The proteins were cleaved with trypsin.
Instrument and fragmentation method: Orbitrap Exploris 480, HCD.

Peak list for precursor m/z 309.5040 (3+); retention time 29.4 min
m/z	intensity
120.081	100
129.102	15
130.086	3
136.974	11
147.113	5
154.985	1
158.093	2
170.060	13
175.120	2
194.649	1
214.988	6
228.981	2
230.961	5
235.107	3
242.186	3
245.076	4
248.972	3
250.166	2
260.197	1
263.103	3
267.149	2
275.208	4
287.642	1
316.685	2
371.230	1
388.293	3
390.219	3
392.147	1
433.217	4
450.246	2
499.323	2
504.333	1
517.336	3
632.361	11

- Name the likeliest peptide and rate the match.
  FFDELKK
Certainty: secure, 99%

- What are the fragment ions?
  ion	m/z
immonium F	120.081
y1-H2O	129.102
y1-NH3	130.086
y1	147.113
y3(2+)	194.649
FD-CO internal	235.107
LK internal	242.186
DE internal	245.076
y4-H2O(2+)	250.166
FD internal	263.103
a2	267.149
y2	275.208
y5(2+)	316.685
ELK internal	371.230
y3	388.293
y6(2+)	390.219
FDE internal	392.147
y4-H2O	499.323
y4	517.336
y5	632.361

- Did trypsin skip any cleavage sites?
  1, namely after K6.